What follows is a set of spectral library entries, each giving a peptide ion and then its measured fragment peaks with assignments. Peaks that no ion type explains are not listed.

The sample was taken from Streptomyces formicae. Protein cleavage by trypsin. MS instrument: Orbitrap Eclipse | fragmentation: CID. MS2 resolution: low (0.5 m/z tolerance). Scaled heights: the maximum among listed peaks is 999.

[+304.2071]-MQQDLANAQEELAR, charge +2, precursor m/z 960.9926
436.2 247 b1+
564.2 96 b2+
588.8 76 b8++
692.3 117 b3+
807.5 999 b4+
816.4 127 y7+
920.4 324 b5+
930.6 365 y8+
952.0 116 prec-H2O++
991.5 403 b6+
1001.5 327 y9+
1105.5 177 b7+
1114.5 927 y10+
1176.6 157 b8+
1229.6 223 y11+
1304.6 179 b9+
1357.6 250 y12+
1433.6 85 b10+
1468.7 124 y13-NH3+
1485.7 458 y13+
1562.7 178 b11+
1675.9 91 b12+
1746.8 143 b13+
1747.8 79 b13+ isotope
Chance of being right: 99%

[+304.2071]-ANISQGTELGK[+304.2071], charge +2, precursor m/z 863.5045
376.2 209 b1+
451.3 195 y1+
490.3 419 b2+
508.3 514 y2+
575.4 202 a3+
603.3 532 b3+
621.3 644 y3+
690.4 391 b4+
750.4 239 y4+
800.5 127 b5-H2O+
818.4 477 b5+
851.4 158 y5+
854.5 337 prec-H2O++
908.6 759 y6+
976.5 200 b7+
1019.6 178 y7-NH3+
1036.6 254 y7+
1105.5 774 b8+
1123.6 999 y8+
1124.5 200 y8+ isotope
1218.6 807 b9+
1236.7 213 y9+
1275.7 308 b10+
1350.7 546 y10+
Chance of being right: 99%